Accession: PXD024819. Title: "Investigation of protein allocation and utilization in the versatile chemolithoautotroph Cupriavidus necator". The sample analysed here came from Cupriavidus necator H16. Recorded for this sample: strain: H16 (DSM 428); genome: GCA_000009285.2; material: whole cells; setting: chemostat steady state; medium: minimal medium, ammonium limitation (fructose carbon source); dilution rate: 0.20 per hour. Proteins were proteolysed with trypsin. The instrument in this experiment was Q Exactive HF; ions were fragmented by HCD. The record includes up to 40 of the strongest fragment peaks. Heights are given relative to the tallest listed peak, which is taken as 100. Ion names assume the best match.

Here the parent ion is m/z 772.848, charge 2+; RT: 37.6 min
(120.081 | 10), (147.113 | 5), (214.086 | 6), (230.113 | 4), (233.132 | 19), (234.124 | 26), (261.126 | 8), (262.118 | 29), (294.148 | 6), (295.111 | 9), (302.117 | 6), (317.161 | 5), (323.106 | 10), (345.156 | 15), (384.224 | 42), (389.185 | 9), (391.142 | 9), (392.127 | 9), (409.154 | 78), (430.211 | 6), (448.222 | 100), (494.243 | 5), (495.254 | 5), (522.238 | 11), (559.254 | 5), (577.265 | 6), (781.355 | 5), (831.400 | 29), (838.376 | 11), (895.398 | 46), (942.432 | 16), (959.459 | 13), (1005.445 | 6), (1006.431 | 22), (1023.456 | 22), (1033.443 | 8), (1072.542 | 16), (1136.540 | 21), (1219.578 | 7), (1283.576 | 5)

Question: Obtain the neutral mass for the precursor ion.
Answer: 1543.681 Da [(m/z − 1.00728) × 2].

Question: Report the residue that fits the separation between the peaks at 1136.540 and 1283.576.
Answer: The spacing of 147.036 matches methionine (M) with oxidation, whose residue mass is 147.035.

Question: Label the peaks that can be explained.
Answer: y1 (147.11); y2 (294.15); y4 (448.22); y5 (577.27); y7 (781.36); y8 (838.38); y9 (895.40); y10 (1023.46); y11 (1136.54); y12 (1283.58); b2 (262.12); b3 (409.15); b4 (522.24); y4-CH4SO (384.22); y4-H2O (430.21); y5-H2O (559.25); y9-CH4SO (831.40); y10-CH4SO (959.46); y10-H2O (1005.45); y10-NH3 (1006.43); y11-CH4SO (1072.54); y12-CH4SO (1219.58); b3-CH4SO (345.16); b3-H2O (391.14); b3-NH3 (392.13); a2 (234.12); a4 (494.24); internal M(ox)I-CO (233.13); internal M(ox)I (261.13); internal FM(ox) (295.11); internal PGM(ox) (302.12); internal M(ox)IQ (389.19); Imm-F (120.08)

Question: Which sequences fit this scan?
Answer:
1) NFM(ox)IQGGGFEPGM(ox)K: very strong

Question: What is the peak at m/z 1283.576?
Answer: m/z 1283.576 is due to y12, that is, the last 12 residues (MIQGGGFEPGMK), charge 1+.

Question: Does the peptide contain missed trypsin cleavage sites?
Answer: None.